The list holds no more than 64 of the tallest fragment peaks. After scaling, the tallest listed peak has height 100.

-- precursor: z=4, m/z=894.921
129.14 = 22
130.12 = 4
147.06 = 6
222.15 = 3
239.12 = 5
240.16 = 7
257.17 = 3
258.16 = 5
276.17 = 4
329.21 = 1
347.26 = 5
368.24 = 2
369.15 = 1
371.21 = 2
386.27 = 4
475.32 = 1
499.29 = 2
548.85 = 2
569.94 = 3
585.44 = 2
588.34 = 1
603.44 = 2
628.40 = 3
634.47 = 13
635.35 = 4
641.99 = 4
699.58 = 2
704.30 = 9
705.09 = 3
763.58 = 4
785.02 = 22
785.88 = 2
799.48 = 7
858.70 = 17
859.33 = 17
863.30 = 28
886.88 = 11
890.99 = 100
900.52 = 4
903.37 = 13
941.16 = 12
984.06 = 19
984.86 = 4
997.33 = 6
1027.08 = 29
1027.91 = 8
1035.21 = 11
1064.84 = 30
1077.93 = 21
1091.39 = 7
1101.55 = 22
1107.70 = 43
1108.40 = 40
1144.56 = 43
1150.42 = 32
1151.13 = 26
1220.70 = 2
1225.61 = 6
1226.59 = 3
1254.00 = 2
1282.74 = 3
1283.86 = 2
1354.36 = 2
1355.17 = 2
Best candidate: KQELEEICHDLEARVEEEEERCQYLQAEK [99%]
PTMs: none
Molecular formula: C149H238N42O56S2
Calculated monoisotopic mass: 3575.6508 Da
Intensity explained: 52%
Cleavages seen: 17 of 28
From protein: Myosin-9 (Myh9, Q8VDD5)
Species: Mus musculus
Assigned peaks:
| m/z | ion |
|---|---|
| 1107.70 | y27 3+ |
| 1144.56 | b28 3+ |
| 1150.42 | y28 3+ |
| 1064.84 | y26 3+ |
| 785.02 | y19 3+ |
| 1101.55 | b27 3+ or y27-H2O 3+ |
| 129.14 | y1-H2O or b2 2+ |
| 1077.93 | b26 3+ |
| 984.06 | y24 3+ |
| 903.37 | y22 3+ |
| 634.47 | y10 2+ |
| 941.16 | y23 3+ |
| 1035.21 | b25 3+ |
| 704.30 | y17 3+ |
| 240.16 | b2-NH3 |
| 147.06 | y1 |
| 1225.61 | b10 |
| 347.26 | y3 |
| 239.12 | b2-H2O |
| 258.16 | y2-H2O |
| 276.17 | y2 |
| 386.27 | b3 |
| 763.58 | y12 2+ |
| 1226.59 | b10 isotope |
| 257.17 | b2 |
| 569.94 | y9 2+ |
| 628.40 | b5 |
| 499.29 | b4 |
| 1354.36 | y22 2+ |
| 475.32 | y4 |
| 588.34 | y5 |

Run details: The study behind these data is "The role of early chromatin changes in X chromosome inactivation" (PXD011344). Sample from Mus musculus. Sample details: strain: TX1072 female embryonic stem cell line or derived clone; material: embryonic stem cell nuclear extract; extract: anti-FLAG immunoprecipitation, on-bead digest. The protease used was trypsin. These are HCD spectra acquired on Orbitrap Fusion. Expect fragment mass errors of up to 0.5 m/z.